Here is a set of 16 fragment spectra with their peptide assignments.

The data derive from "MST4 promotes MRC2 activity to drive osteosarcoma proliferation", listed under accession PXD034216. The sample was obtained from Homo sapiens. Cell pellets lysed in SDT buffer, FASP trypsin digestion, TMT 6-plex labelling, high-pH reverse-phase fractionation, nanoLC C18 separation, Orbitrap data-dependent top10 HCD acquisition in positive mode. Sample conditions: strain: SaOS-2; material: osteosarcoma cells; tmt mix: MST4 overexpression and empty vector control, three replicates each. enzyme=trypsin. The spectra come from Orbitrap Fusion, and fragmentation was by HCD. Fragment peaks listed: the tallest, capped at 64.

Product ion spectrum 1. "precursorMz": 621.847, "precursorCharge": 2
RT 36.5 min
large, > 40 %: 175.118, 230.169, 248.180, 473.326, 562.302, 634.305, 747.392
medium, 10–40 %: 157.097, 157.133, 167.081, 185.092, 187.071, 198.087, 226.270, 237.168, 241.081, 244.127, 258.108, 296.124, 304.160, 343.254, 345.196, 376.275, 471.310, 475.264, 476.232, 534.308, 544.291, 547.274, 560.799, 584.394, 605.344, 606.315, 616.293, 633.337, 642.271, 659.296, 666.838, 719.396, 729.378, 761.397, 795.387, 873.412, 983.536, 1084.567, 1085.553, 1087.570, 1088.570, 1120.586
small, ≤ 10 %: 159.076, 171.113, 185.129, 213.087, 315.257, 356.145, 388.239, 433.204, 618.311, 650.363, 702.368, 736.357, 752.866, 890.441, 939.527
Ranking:
1. [+229.1629]-LQIPEEER: probable
Modified residues: a TMT 6/10/11-plex tag on the N-terminus
Elemental formula: C51[13C]4H92N13[15N]O18
Backbone bonds with an ion: 6 of 7
Protein match: Protein regulator of cytokinesis 1 (PRC1, O43663)
Position in protein: 250-257
Identified fragments: {"175.118": "y(1)", "230.169": "cleaved tag", "304.160": "y(2)", "315.257": "a(1)", "343.254": "b(1)", "433.204": "y(3)", "471.310": "b(2)", "584.394": "b(3)", "642.271": "y(5)-NH3", "659.296": "y(5)", "939.527": "b(6)"}

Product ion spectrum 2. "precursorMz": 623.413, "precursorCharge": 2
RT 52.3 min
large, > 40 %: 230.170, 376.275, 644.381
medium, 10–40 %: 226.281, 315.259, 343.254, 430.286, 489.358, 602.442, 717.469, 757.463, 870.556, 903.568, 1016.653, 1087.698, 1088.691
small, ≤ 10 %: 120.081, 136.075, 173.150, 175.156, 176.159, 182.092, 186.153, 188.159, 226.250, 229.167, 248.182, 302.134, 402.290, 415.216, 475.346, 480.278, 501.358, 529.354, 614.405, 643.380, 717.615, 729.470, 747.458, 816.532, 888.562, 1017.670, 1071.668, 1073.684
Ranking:
1. [+229.1629]-LSVDLIK[+229.1629]: confident
Modified residues: a TMT 6/10/11-plex tag on the N-terminus and a TMT 6/10/11-plex tag on K7
Elemental formula: C52[13C]8H106N10[15N]2O15
Backbone bonds with an ion: 6 of 6
Identified fragments: {"230.170": "cleaved tag", "302.134": "internal-SVD", "315.259": "a(1)", "343.254": "b(1)", "376.275": "y(1)", "402.290": "a(2)", "415.216": "internal-SVDL", "430.286": "b(2)", "489.358": "y(2)", "501.358": "a(3)", "529.354": "b(3)", "602.442": "y(3)", "614.405": "p-H2O^2", "644.381": "b(4)", "717.469": "y(4)", "729.470": "a(5)", "757.463": "b(5)", "816.532": "y(5)", "870.556": "b(6)", "903.568": "y(6)"}

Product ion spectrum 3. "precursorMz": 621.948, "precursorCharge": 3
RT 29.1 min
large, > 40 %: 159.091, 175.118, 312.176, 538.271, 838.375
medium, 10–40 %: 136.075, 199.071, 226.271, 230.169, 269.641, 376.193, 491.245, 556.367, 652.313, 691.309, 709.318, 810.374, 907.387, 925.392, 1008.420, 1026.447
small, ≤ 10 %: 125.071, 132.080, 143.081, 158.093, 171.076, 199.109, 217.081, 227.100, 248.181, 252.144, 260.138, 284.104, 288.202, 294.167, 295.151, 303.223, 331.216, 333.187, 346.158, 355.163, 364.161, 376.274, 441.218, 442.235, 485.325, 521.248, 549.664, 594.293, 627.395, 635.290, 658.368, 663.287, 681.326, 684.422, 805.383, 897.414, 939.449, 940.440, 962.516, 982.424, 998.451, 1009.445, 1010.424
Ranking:
1. [+229.1629]-TC[+57.0215]MSESTWNPEHR: confident
Modified residues: a TMT 6/10/11-plex tag on the N-terminus and carbamidomethylation on C2
Elemental formula: C74[13C]4H119N22[15N]O26S2
Backbone bonds with an ion: 10 of 12
Protein match: DENN domain-containing protein 4C (DENND4C, Q5VZ89)
Position in protein: 1112-1124
Identified fragments: {"158.093": "y(1)-NH3", "159.091": "imm(W)", "175.118": "y(1)", "199.071": "internal-SE-H2O", "199.109": "internal-PE-CO", "217.081": "internal-SE", "227.100": "internal-PE", "230.169": "cleaved tag", "269.641": "y(4)^2", "294.167": "y(2)-H2O", "295.151": "y(2)-NH3", "303.223": "a(1)", "312.176": "y(2)", "331.216": "b(1)", "364.161": "internal-PEH", "441.218": "y(3)", "491.245": "b(2)", "521.248": "y(4)-NH3", "538.271": "y(4)", "594.293": "a(3)", "635.290": "y(5)-NH3", "652.313": "y(5)", "681.326": "a(4)", "691.309": "b(4)-H2O", "709.318": "b(4)", "907.387": "b(6)-H2O", "925.392": "b(6)", "1008.420": "b(7)-H2O", "1009.445": "y(8)-NH3", "1026.447": "b(7)"}

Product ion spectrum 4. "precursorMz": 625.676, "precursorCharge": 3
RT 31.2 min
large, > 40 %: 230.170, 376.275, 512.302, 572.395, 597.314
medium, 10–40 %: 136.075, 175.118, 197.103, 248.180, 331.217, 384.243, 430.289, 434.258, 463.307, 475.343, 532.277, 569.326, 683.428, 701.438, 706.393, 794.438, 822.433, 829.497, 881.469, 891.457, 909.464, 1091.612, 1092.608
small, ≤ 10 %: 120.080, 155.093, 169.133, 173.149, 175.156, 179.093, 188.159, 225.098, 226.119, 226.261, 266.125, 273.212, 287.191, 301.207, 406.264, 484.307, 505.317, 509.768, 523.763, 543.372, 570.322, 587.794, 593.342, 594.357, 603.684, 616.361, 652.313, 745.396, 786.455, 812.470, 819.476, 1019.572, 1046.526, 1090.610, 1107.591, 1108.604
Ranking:
1. [+229.1629]-GFYPQSHQEPVK[+229.1629]: confident
Modified residues: a TMT 6/10/11-plex tag on the N-terminus and a TMT 6/10/11-plex tag on K12
Elemental formula: C81[13C]8H133N19[15N]2O23
Backbone bonds with an ion: 9 of 11
Protein match: Ataxin-1-like (ATXN1L, P0C7T5)
Position in protein: 394-405
Identified fragments: {"120.080": "imm(F)", "136.075": "imm(Y)", "197.103": "internal-SH-CO", "225.098": "internal-SH", "226.119": "internal-PQ", "230.170": "cleaved tag", "266.125": "internal-HQ", "287.191": "b(1)", "376.275": "y(1)", "406.264": "a(2)", "434.258": "b(2)", "475.343": "y(2)", "523.763": "b(7)^2", "569.326": "a(3)", "572.395": "y(3)", "587.794": "b(8)^2", "652.313": "b(9)^2", "683.428": "y(4)-H2O", "701.438": "y(4)", "794.438": "a(5)", "812.470": "y(5)-NH3", "822.433": "b(5)", "829.497": "y(5)", "881.469": "a(6)", "891.457": "b(6)-H2O", "909.464": "b(6)", "1046.526": "b(7)"}

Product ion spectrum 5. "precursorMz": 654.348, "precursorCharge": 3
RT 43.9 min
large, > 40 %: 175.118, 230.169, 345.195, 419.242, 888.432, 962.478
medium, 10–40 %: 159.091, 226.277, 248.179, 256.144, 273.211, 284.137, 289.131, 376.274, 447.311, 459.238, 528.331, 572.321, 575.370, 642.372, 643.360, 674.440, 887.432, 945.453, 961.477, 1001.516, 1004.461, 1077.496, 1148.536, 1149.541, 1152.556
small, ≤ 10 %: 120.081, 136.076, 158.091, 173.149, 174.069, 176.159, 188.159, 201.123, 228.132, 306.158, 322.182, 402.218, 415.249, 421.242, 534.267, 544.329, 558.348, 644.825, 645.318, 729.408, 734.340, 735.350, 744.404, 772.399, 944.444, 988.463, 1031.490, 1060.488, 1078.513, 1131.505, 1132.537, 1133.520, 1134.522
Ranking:
1. [+229.1629]-NALNSC[+57.0215]DPWVQAK[+229.1629]: confident
Modified residues: a TMT 6/10/11-plex tag on the N-terminus, carbamidomethylation on C6 and a TMT 6/10/11-plex tag on K13
Elemental formula: C80[13C]8H139N21[15N]2O25S
Backbone bonds with an ion: 9 of 12
Protein match: HEAT repeat-containing protein 5B (HEATR5B, Q9P2D3)
Position in protein: 1891-1903
Identified fragments: {"159.091": "imm(W)", "230.169": "cleaved tag", "376.274": "y(1)", "415.249": "b(2)", "447.311": "y(2)", "528.331": "b(3)", "558.348": "y(3)-NH3", "575.370": "y(3)", "642.372": "b(4)", "674.440": "y(4)", "729.408": "b(5)", "1004.461": "b(7)"}

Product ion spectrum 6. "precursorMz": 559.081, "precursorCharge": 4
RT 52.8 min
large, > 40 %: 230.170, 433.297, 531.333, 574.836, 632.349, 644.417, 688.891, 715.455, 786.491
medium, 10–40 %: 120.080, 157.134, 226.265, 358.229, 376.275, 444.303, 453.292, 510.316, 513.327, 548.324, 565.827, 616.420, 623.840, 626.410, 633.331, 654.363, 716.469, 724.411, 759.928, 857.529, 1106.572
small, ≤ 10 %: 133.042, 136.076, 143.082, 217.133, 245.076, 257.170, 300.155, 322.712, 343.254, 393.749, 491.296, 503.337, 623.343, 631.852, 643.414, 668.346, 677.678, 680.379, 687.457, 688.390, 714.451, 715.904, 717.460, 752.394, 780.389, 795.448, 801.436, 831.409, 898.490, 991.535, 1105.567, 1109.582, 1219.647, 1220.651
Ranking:
1. [+229.1629]-LTSLAAALDENK[+229.1629]DGK[+229.1629]: confident
Modified residues: a TMT 6/10/11-plex tag on the N-terminus, a TMT 6/10/11-plex tag on K12 and a TMT 6/10/11-plex tag on K15
Elemental formula: C89[13C]12H172N21[15N]3O31
Backbone bonds with an ion: 14 of 14
Protein match: Mitochondrial proton/calcium exchanger protein (LETM1, O95202)
Position in protein: 668-682
Identified fragments: {"143.082": "internal-AA", "230.170": "cleaved tag", "245.076": "internal-DE", "300.155": "internal-ALD", "343.254": "b(1)", "376.275": "y(1)", "433.297": "y(2)", "444.303": "b(2)", "453.292": "y(4)^2", "503.337": "a(3)", "510.316": "y(5)^2", "513.327": "b(3)-H2O", "531.333": "b(3)", "548.324": "y(3)", "565.827": "y(6)-H2O^2", "574.836": "y(6)^2", "616.420": "a(4)", "623.343": "y(7)-H2O^2", "623.840": "y(7)-NH3^2", "626.410": "b(4)-H2O", "632.349": "y(7)^2", "644.417": "b(4)", "680.379": "y(8)-NH3^2", "687.457": "a(5)", "688.891": "y(8)^2", "715.455": "b(5)", "715.904": "y(9)-NH3^2", "724.411": "y(9)^2", "759.928": "y(10)^2", "786.491": "b(6)", "795.448": "y(11)^2", "857.529": "b(7)"}

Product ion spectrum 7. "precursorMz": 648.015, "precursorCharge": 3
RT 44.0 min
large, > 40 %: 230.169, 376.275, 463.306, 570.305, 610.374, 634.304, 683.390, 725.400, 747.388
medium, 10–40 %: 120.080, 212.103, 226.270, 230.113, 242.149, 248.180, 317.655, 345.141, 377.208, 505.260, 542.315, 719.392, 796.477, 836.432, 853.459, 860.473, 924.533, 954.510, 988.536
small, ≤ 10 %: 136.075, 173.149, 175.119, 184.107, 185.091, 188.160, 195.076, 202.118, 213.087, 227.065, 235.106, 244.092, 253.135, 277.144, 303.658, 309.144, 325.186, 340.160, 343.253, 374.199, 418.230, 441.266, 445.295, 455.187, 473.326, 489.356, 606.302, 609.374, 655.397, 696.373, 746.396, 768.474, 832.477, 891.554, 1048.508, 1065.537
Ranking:
1. [+229.1629]-M[+15.9949]QELLQTQDFSK[+229.1629]: confident
Modified residues: a TMT 6/10/11-plex tag on the N-terminus, oxidation on M1 and a TMT 6/10/11-plex tag on K12
Elemental formula: C79[13C]8H142N18[15N]2O27S
Backbone bonds with an ion: 11 of 11
Protein match: EH domain-containing protein 1 (EHD1, Q9H4M9)
Position in protein: 359-370
Identified fragments: {"120.080": "imm(F)", "202.118": "internal-QT-CO", "212.103": "internal-QT-H2O", "230.113": "internal-QT", "230.169": "cleaved tag", "235.106": "internal-FS", "242.149": "internal-LQ", "244.092": "internal-QD", "345.141": "internal-TQD", "376.275": "y(1)", "377.208": "b(1)", "418.230": "y(5)-H2O^2", "441.266": "b(2)-CH4SO", "445.295": "y(2)-H2O", "463.306": "y(2)", "505.260": "b(2)", "570.305": "b(3)-CH4SO", "610.374": "y(3)", "634.304": "b(3)", "683.390": "b(4)-CH4SO", "719.392": "y(10)^2", "725.400": "y(4)", "747.388": "b(4)", "796.477": "b(5)-CH4SO", "832.477": "a(5)", "836.432": "y(5)-NH3", "853.459": "y(5)", "860.473": "b(5)", "924.533": "b(6)-CH4SO", "954.510": "y(6)", "988.536": "b(6)", "1065.537": "y(7)-NH3"}

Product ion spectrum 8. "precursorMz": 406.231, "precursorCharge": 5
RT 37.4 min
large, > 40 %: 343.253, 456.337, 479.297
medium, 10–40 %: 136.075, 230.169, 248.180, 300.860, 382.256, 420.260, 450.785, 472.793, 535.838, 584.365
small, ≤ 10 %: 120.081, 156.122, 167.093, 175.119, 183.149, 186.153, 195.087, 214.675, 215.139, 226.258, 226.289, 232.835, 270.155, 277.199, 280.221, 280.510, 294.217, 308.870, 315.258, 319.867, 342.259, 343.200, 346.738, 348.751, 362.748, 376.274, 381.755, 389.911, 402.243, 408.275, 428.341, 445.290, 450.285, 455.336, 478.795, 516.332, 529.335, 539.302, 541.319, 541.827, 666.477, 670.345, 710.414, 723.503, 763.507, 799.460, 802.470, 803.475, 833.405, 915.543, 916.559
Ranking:
1. [+229.1629]-K[+229.1629]HDIELYMHLNR: probable
Modified residues: a TMT 6/10/11-plex tag on the N-terminus and a TMT 6/10/11-plex tag on K1
Elemental formula: C85[13C]8H149N23[15N]2O23S
Backbone bonds with an ion: 9 of 11
Protein match: TBC1 domain family member 5 (TBC1D5, Q92609)
Position in protein: 311-322
Identified fragments: {"136.075": "imm(Y)", "175.119": "y(1)", "230.169": "cleaved tag", "270.155": "y(4)^2", "280.510": "b(3)^3", "294.217": "b(1)^2", "362.748": "b(2)^2", "402.243": "y(3)", "420.260": "b(3)^2", "539.302": "y(4)", "541.319": "b(5)^2", "670.345": "y(5)", "833.405": "y(6)"}

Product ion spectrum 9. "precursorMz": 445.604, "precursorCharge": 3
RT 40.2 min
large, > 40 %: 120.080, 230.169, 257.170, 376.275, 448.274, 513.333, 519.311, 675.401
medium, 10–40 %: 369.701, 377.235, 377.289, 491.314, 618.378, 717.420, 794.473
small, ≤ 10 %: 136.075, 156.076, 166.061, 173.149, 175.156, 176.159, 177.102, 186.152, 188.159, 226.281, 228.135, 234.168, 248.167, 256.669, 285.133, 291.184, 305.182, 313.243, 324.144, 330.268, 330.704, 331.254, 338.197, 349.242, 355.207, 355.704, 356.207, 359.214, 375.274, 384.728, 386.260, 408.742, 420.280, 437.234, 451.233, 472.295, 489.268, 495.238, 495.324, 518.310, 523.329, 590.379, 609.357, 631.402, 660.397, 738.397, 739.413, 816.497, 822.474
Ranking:
1. [+229.1629]-FAAVGFHK[+229.1629]: confident
Modified residues: a TMT 6/10/11-plex tag on the N-terminus and a TMT 6/10/11-plex tag on K8
Elemental formula: C59[13C]8H101N13[15N]2O13
Backbone bonds with an ion: 7 of 7
Protein match: Estradiol 17-beta-dehydrogenase 11 (HSD17B11, Q8NBQ5)
Position in protein: 190-197
Identified fragments: {"120.080": "imm(F)", "228.135": "internal-AVG", "230.169": "cleaved tag", "257.170": "y(2)^2", "285.133": "internal-FH", "330.704": "y(3)^2", "349.242": "a(1)", "359.214": "y(4)^2", "376.275": "y(1)", "377.235": "b(1)", "420.280": "a(2)", "448.274": "b(2)", "491.314": "a(3)", "495.324": "y(2)-H2O", "513.333": "y(2)", "519.311": "b(3)", "618.378": "b(4)", "660.397": "y(3)", "675.401": "b(5)", "717.420": "y(4)", "794.473": "a(6)", "816.497": "y(5)", "822.474": "b(6)"}

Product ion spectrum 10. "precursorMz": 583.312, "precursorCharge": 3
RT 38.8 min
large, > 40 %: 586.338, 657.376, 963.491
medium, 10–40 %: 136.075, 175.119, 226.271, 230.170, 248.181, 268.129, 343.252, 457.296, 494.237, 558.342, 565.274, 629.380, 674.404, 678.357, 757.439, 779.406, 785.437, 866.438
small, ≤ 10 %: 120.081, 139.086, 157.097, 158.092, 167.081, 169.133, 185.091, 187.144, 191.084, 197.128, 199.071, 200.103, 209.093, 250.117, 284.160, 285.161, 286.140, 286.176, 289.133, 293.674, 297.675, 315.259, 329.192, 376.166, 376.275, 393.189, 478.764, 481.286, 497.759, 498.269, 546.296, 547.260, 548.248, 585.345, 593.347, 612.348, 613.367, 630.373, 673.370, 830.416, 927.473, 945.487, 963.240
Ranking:
1. [+229.1629]-LNEAQPSTIATSMR: confident
Modified residues: a TMT 6/10/11-plex tag on the N-terminus
Elemental formula: C70[13C]4H127N20[15N]O25S
Backbone bonds with an ion: 12 of 13
Protein match: Eukaryotic translation initiation factor 6 (EIF6, P56537)
Position in protein: 224-237
Identified fragments: {"157.097": "internal-PS-CO", "158.092": "y(1)-NH3", "167.081": "internal-PS-H2O", "175.119": "y(1)", "185.091": "internal-PS", "200.103": "internal-AQ", "230.170": "cleaved tag", "268.129": "internal-PST-H2O", "286.140": "internal-PST", "286.176": "internal-TIA", "289.133": "y(2)-NH3", "315.259": "a(1)", "343.252": "b(1)", "376.166": "y(3)-NH3", "393.189": "y(3)", "457.296": "b(2)", "494.237": "y(4)", "547.260": "y(5)-H2O", "548.248": "y(5)-NH3", "558.342": "a(3)", "565.274": "y(5)", "586.338": "b(3)", "629.380": "a(4)", "657.376": "b(4)", "678.357": "y(6)", "757.439": "a(5)", "779.406": "y(7)", "785.437": "b(5)", "866.438": "y(8)", "945.487": "y(9)-H2O", "963.491": "y(9)"}

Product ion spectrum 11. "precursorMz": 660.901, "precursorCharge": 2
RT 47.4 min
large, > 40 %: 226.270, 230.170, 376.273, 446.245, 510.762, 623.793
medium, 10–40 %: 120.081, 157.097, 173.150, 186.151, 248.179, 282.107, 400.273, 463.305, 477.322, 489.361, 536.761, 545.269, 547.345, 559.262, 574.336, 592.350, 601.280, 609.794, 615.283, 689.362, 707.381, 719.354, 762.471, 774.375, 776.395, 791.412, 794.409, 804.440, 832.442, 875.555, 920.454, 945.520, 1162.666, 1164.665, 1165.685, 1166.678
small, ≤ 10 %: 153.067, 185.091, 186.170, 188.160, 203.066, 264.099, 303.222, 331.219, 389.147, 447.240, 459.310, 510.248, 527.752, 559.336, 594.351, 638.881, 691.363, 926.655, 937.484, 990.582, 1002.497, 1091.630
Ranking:
1. [+229.1629]-TDIC[+57.0215]LLK[+229.1629]: confident
Modified residues: a TMT 6/10/11-plex tag on the N-terminus, carbamidomethylation on C4 and a TMT 6/10/11-plex tag on K7
Elemental formula: C53[13C]8H107N11[15N]2O16S
Backbone bonds with an ion: 6 of 6
Protein match: Dual specificity protein phosphatase 4 (DUSP4, Q13115)
Position in protein: 138-144
Identified fragments: {"230.170": "cleaved tag", "303.222": "a(1)", "331.219": "b(1)", "376.273": "y(1)", "389.147": "internal-DIC[+57.0215]", "446.245": "b(2)", "489.361": "y(2)", "559.336": "b(3)", "691.363": "a(4)", "719.354": "b(4)", "762.471": "y(4)", "832.442": "b(5)", "875.555": "y(5)", "945.520": "b(6)", "990.582": "y(6)"}

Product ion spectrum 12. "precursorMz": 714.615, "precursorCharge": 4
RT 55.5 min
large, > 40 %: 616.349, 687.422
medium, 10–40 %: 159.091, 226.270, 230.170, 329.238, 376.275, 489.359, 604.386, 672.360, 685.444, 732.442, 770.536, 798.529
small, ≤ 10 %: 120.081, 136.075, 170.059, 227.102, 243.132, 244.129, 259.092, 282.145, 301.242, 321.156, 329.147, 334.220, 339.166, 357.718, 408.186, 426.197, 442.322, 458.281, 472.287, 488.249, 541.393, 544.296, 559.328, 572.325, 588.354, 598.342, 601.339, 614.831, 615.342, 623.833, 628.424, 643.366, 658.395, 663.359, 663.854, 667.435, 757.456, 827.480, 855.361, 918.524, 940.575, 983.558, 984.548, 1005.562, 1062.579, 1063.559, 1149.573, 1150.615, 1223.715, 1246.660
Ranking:
1. [+229.1629]-QADVALLEETADEEEPELTASLPR: probable
Modified residues: a TMT 6/10/11-plex tag on the N-terminus
Elemental formula: C119[13C]4H200N29[15N]O47
Backbone bonds with an ion: 7 of 23
Protein match: E3 ubiquitin-protein ligase TRIM32 (TRIM32, Q13049)
Position in protein: 248-271
Identified fragments: {"230.170": "cleaved tag", "472.287": "y(4)", "544.296": "b(3)", "643.366": "b(4)", "757.456": "y(7)", "827.480": "b(6)", "940.575": "b(7)", "983.558": "y(9)"}

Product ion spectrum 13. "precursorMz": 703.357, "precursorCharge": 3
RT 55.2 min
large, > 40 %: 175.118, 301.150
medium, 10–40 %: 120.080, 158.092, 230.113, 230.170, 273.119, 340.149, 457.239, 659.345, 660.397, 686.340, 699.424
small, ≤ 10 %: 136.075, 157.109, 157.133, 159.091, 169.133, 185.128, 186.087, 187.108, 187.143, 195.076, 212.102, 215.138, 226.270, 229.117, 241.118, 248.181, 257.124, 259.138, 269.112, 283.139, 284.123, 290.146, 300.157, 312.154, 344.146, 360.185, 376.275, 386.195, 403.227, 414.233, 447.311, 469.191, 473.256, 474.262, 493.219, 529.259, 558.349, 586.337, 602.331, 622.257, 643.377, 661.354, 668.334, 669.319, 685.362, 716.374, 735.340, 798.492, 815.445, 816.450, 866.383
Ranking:
1. [+229.1629]-ENLLVEDSLMIEC[+57.0215]SAR: confident
Modified residues: a TMT 6/10/11-plex tag on the N-terminus and carbamidomethylation on C13
Elemental formula: C85[13C]4H151N22[15N]O31S2
Backbone bonds with an ion: 9 of 15
Protein match: Heat shock 70 kDa protein 14 (HSPA14, Q0VDF9)
Position in protein: 382-397
Identified fragments: {"157.109": "y(1)-H2O", "158.092": "y(1)-NH3", "175.118": "y(1)", "230.170": "cleaved tag", "344.146": "internal-VED", "473.256": "b(2)", "493.219": "y(4)", "558.349": "a(3)", "586.337": "b(3)", "622.257": "y(5)", "699.424": "b(4)", "735.340": "y(6)", "798.492": "b(5)", "866.383": "y(7)"}

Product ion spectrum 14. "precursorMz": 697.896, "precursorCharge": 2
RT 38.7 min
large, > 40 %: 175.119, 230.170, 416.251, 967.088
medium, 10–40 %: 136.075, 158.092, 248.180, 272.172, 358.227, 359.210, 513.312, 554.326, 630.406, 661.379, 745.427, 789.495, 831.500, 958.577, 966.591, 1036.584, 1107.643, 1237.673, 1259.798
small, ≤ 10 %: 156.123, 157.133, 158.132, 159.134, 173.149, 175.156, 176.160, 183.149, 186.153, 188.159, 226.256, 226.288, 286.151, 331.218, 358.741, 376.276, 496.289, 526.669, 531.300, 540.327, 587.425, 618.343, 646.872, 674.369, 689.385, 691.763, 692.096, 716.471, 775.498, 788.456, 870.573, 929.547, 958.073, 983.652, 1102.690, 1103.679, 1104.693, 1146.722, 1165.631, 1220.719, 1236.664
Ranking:
1. [+229.1629]-EATLTIAQYR: confident
Modified residues: a TMT 6/10/11-plex tag on the N-terminus
Elemental formula: C59[13C]4H104N15[15N]O19
Backbone bonds with an ion: 5 of 9
Protein match: Acyl-CoA dehydrogenase family member 11 (ACAD11, Q709F0)
Position in protein: 41-50
Identified fragments: {"136.075": "imm(Y)", "158.092": "y(1)-NH3", "175.119": "y(1)", "230.170": "cleaved tag", "331.218": "a(1)", "359.210": "b(1)", "531.300": "b(3)", "689.385": "p-NH3^2", "745.427": "b(5)", "929.547": "b(7)", "1036.584": "y(9)"}

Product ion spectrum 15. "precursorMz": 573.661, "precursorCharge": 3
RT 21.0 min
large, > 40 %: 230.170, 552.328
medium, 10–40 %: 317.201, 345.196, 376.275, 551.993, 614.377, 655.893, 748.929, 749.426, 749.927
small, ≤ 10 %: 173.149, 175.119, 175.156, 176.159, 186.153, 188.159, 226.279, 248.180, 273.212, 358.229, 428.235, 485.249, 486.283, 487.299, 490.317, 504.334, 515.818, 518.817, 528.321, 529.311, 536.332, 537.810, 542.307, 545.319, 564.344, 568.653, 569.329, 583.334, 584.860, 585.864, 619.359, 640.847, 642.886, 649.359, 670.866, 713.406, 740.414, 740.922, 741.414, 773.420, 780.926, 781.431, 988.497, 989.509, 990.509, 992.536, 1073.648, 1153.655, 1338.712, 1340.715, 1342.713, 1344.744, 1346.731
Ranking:
1. [+229.1629]-DM[+15.9949]GPPK[+229.1629]ENK[+229.1629]: probable
Modified residues: a TMT 6/10/11-plex tag on the N-terminus, oxidation on M2, a TMT 6/10/11-plex tag on K6 and a TMT 6/10/11-plex tag on K9
Elemental formula: C66[13C]12H130N15[15N]3O22S
Backbone bonds with an ion: 6 of 8
Protein match: Microtubule-associated protein 4 (MAP4, P27816)
Identified fragments: {"230.170": "cleaved tag", "317.201": "a(1)", "345.196": "b(1)", "376.275": "y(1)", "428.235": "b(2)-CH4SO", "490.317": "y(2)", "552.328": "p-CH4SO^3", "585.864": "y(6)^2", "614.377": "y(7)^2", "619.359": "y(3)"}

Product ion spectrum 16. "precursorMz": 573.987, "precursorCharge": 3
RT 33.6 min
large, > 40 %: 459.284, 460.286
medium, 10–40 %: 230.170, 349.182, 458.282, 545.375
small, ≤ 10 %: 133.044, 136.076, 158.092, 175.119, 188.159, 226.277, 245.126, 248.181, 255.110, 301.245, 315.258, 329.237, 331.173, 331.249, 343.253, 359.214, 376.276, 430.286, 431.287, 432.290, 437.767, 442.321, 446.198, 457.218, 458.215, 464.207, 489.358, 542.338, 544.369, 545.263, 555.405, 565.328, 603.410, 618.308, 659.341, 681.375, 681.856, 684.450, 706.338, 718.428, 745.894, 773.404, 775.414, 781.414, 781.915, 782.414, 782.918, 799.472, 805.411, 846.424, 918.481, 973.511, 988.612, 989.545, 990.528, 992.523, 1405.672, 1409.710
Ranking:
1. [+229.1629]-EVC[+57.0215]IDRDNLK[+229.1629]: probable
Modified residues: a TMT 6/10/11-plex tag on the N-terminus, carbamidomethylation on C3 and a TMT 6/10/11-plex tag on K10
Elemental formula: C67[13C]8H128N18[15N]2O23S
Backbone bonds with an ion: 9 of 9
Protein match: 5-azacytidine-induced protein 2 (AZI2, Q9H6S1)
Position in protein: 98-107
Identified fragments: {"133.044": "imm(C(cam))", "230.170": "cleaved tag", "359.214": "b(1)", "376.276": "y(1)", "430.286": "a(2)", "437.767": "y(5)^2", "458.282": "b(2)", "489.358": "y(2)", "603.410": "y(3)", "618.308": "b(3)", "681.375": "y(9)^2", "718.428": "y(4)", "846.424": "b(5)", "989.545": "y(6)"}